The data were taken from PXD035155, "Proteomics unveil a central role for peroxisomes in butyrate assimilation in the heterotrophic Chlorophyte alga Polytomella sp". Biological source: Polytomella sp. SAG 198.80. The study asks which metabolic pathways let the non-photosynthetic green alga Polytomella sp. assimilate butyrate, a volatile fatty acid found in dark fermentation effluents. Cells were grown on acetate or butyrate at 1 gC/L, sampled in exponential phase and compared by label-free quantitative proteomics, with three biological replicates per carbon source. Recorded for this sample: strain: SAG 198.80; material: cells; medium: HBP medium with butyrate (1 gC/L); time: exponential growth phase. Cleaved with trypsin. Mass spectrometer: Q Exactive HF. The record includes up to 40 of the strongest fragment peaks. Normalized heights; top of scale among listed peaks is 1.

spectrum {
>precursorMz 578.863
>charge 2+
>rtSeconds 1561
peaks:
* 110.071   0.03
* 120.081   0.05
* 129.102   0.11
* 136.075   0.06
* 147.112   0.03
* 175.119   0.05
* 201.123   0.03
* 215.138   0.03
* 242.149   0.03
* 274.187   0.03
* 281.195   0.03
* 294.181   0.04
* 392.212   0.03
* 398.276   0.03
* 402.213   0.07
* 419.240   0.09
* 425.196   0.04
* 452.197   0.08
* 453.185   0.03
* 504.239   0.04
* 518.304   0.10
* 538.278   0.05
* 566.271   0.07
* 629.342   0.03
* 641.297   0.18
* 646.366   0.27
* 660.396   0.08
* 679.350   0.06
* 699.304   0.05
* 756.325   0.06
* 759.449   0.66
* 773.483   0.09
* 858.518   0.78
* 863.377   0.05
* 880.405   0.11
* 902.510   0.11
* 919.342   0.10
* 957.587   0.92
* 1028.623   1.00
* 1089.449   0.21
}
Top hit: KAVVIQVPFR
P(correct): 99%
Modifications: none; Molecular formula: C55H93N15O12; Cleavages seen: 8 of 9; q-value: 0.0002; Precursor neutral mass: 1155.711 Da
Fragment assignments:
  120.081 imm. F
  175.119 y1
  242.149 internal IQ
  281.195 b3-H2O
  398.276 b4
  402.213 y3-NH3
  419.240 y3
  518.304 y4
  629.342 y5-NH3
  646.366 y5
  759.449 y6
  858.518 y7
  957.587 y8
  1028.623 y9